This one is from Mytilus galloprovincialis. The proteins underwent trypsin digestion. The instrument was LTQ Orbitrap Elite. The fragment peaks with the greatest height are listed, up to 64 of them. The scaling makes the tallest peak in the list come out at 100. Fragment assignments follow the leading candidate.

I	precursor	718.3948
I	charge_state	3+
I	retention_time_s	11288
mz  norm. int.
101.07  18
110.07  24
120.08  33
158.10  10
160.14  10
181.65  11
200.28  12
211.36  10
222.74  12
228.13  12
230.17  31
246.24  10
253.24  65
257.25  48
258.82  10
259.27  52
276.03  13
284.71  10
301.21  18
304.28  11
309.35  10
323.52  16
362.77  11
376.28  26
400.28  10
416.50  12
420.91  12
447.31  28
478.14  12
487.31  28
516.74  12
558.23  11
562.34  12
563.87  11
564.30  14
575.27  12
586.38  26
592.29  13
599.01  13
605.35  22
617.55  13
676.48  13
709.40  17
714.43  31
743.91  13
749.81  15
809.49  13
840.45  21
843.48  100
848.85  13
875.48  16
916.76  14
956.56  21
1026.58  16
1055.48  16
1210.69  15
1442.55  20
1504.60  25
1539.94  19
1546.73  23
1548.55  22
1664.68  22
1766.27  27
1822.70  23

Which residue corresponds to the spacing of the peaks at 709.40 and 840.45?
Delta = 131.05; match: methionine (M) (residue mass 131.04).

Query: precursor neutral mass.
Take the m/z, subtract 1.00728, multiply what remains by 3, and you get 2152.163 Da.

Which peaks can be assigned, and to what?
101.07 = imm(Q); 120.08 = imm(F); 230.17 = tag ion; 301.21 = b1; 376.28 = y1; 400.28 = b2; 447.31 = y2; 487.31 = b3; 562.34 = y3; 586.38 = b4; 709.40 = y4; 714.43 = b5; 840.45 = y5; 843.48 = b6; 956.56 = b7

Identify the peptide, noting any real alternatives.
[TMT6plex]-AVSVQELTQQMFDAK[TMT6plex]
ID confidence: 0.99
Also possible: nothing close

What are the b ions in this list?
b1, b2, b3, b4, b5, b6 and b7.